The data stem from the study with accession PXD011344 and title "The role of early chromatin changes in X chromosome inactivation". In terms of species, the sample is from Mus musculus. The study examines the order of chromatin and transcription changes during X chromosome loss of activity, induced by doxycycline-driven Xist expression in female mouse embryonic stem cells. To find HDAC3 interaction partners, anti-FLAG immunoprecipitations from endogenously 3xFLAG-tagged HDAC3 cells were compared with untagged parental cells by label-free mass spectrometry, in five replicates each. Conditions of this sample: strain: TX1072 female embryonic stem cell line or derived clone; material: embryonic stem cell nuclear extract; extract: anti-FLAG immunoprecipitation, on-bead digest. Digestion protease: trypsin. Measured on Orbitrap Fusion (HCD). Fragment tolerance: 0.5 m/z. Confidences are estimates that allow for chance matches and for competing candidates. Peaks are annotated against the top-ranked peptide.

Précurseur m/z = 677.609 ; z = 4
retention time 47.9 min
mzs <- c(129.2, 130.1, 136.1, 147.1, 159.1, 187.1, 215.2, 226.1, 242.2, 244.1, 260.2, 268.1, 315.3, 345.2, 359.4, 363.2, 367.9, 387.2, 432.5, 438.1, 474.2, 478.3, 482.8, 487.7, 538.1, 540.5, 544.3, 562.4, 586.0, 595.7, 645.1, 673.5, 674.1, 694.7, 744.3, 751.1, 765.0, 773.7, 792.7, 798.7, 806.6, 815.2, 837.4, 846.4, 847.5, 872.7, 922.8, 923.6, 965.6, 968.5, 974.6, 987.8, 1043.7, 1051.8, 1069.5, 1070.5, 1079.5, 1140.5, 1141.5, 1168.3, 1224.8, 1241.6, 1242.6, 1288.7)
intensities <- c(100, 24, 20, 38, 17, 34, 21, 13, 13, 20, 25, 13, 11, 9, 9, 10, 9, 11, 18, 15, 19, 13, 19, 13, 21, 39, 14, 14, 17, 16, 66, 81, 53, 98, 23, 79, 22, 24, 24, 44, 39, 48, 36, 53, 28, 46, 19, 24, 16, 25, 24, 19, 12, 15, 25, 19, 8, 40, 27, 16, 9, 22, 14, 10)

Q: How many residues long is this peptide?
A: Its length is 23 residues.

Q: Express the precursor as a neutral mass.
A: 2706.407 Da, found by subtracting 1.00728 from the m/z and multiplying the difference by 4.

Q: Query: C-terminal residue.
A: K (lysine).

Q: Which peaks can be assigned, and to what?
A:
147.1 y1
260.2 y2
359.4 y6++
846.4 y7
974.6 y8
1288.7 y11
645.1 y11++
694.7 y12++
751.1 y13++
815.2 y14++
872.7 y15++
744.3 y19+++
798.7 y20+++
187.1 b2
315.3 b3
478.3 b4
367.9 b6++
432.5 b7++
482.8 b8++
1079.5 b9
540.5 b9++
1168.3 b20++
1224.8 b21++
129.2 y1-H2O
242.2 y2-H2O
159.1 a2
474.2 y4 or b12+++
1051.8 y18++ or b18-H2O++
673.5 prec-H2O++++
136.1 imm(Y)
847.5 y7 iso1

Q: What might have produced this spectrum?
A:
  ADKYKQETDQLVSNLKEENTLLK | 99%

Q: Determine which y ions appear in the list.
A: y1, y2, y6, y7, y8, y11, y12, y13, y14, y15, y19 and y20.